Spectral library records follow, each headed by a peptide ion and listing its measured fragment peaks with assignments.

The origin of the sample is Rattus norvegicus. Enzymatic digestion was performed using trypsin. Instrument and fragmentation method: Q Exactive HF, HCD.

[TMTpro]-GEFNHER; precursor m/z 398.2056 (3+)
peak 120.069 67
peak 120.081 1000 [imm(F)]
peak 158.092 113 [y1-17]
peak 171.113 25
peak 175.119 605 [y1]
peak 190.061 97
peak 207.643 44
peak 210.315 58
peak 210.322 101
peak 218.056 96
peak 221.114 154 [y3^2]
peak 227.103 28
peak 230.170 74
peak 231.113 33
peak 231.124 40
peak 235.082 120
peak 239.113 70 [internal-HE-28]
peak 249.098 39 [internal-HE-18]
peak 252.110 68 [internal-NH]
peak 261.109 232
peak 267.109 90 [internal-HE]
peak 269.124 40
peak 269.622 34 [y4-17^2]
peak 286.151 45 [y2-18]
peak 287.135 53 [y2-17]
peak 304.019 30
peak 304.030 66
peak 304.161 296 [y2]
peak 305.214 182 [cleaved tag]
peak 334.241 33 [a1]
peak 343.156 45 [y5-17^2]
peak 362.236 421 [b1]
peak 364.125 37
peak 381.152 35 [internal-NHE]
peak 382.151 47
peak 388.288 40
peak 402.246 53
peak 406.183 27
peak 417.777 25
peak 420.241 30
peak 424.194 47 [y3-17]
peak 441.220 218 [y3]
peak 463.283 207 [a2]
peak 490.275 30
peak 491.278 422 [b2]
peak 498.295 40
peak 508.341 29
peak 521.210 51
peak 538.237 137 [y4-17]
peak 555.263 149 [y4]
peak 610.352 66 [a3]
peak 639.350 29
peak 685.304 64 [y5-17]
peak 702.332 67 [y5]
peak 752.388 29 [b4]
peak 814.347 34 [y6-17]
peak 871.369 27
peak 871.487 26
peak 872.370 29
peak 873.483 44
peak 881.511 27
peak 883.519 30
peak 885.522 27
peak 888.395 60
Estimated probability: 0.99

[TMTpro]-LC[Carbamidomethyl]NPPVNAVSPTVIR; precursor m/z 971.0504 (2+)
peak 158.093 56 [y1-17]
peak 169.134 58
peak 175.119 442 [y1]
peak 181.097 57
peak 230.170 388
peak 233.181 96
peak 248.194 69
peak 268.130 58
peak 271.177 85 [y2-17]
peak 280.166 104 [internal-PTV-18]
peak 288.203 72 [y2]
peak 294.181 131 [internal-PPV]
peak 298.176 59 [internal-PTV]
peak 304.023 139
peak 304.230 60
peak 305.215 549 [cleaved tag]
peak 311.171 78 [internal-PVN]
peak 367.198 58
peak 382.209 72 [internal-PVNA]
peak 387.272 67 [y3]
peak 390.304 597 [a1]
peak 408.224 195 [internal-NPPV]
peak 414.279 68
peak 418.299 832 [b1]
peak 442.274 81
peak 451.266 117
peak 451.321 127
peak 479.262 213 [internal-PPVNA]
peak 487.321 91
peak 538.353 65
peak 550.335 299 [a2]
peak 568.346 104 [y5-17]
peak 578.330 582 [b2]
peak 585.372 267 [y5]
peak 585.817 194
peak 601.363 94
peak 625.367 186 [y12^2]
peak 647.351 137
peak 655.378 73 [y6-17]
peak 664.378 287 [a3]
peak 665.361 144
peak 672.405 248 [y6]
peak 692.373 816 [b3]
peak 771.473 142 [y7]
peak 789.425 93 [b4]
peak 842.510 151 [y8]
peak 956.553 170 [y9]
peak 962.531 65 [parent-17^2]
peak 1055.622 65 [y10]
peak 1099.590 57 [b7]
peak 1152.675 363 [y11]
peak 1231.717 83 [y12-18]
peak 1232.702 138 [y12-17]
peak 1249.727 1000 [y12]
peak 1346.746 78 [y13-17]
peak 1363.770 132 [y13]
peak 1523.801 192 [y14]
peak 1711.932 54
peak 1767.949 61
peak 1768.948 82
peak 1779.957 107
peak 1780.958 219
peak 1783.968 193
peak 1784.971 263
Estimated probability: 0.99

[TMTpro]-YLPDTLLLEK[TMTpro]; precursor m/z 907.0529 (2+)
peak 120.081 71
peak 136.076 57 [imm(Y)]
peak 141.102 50
peak 159.092 24
peak 169.097 34
peak 173.150 21
peak 174.153 26
peak 175.119 21
peak 183.149 37 [internal-LP-28]
peak 211.144 26 [internal-LP]
peak 213.087 65 [internal-PD]
peak 215.139 47 [internal-TL]
peak 226.119 37
peak 230.170 315
peak 233.180 71
peak 248.194 43
peak 296.124 56 [internal-PDT-18]
peak 304.022 72
peak 304.033 24
peak 304.230 26
peak 305.214 309 [cleaved tag]
peak 314.135 137 [internal-PDT]
peak 323.225 53
peak 328.223 24 [internal-TLL]
peak 381.213 22
peak 388.288 67
peak 399.224 43
peak 409.208 60
peak 415.234 24
peak 418.299 26
peak 427.219 112 [internal-LPDT]
peak 440.283 366 [a1]
peak 450.317 23
peak 451.320 458 [y1]
peak 467.274 35
peak 468.278 1000 [b1]
peak 512.308 75
peak 522.293 39
peak 526.267 37
peak 540.303 92 [internal-PDTLL]
peak 544.277 25
peak 553.367 134 [a2]
peak 562.352 33 [y2-18]
peak 580.362 182 [y2]
peak 581.362 529 [b2]
peak 625.392 40
peak 635.376 27
peak 653.388 34 [internal-PDTLLL]
peak 693.447 172 [y3]
peak 694.420 49
peak 765.456 25
peak 793.441 141 [b4]
peak 806.531 90 [y4]
peak 857.416 29
peak 862.512 79
peak 876.476 25 [b5-18]
peak 894.489 88 [b5]
peak 919.615 32 [y5]
peak 979.577 28 [a6]
peak 989.560 24 [b6-18]
peak 1007.573 97 [b6]
peak 1020.662 47 [y6]
peak 1120.657 63 [b7]
peak 1232.742 87 [y8]
Estimated probability: 0.99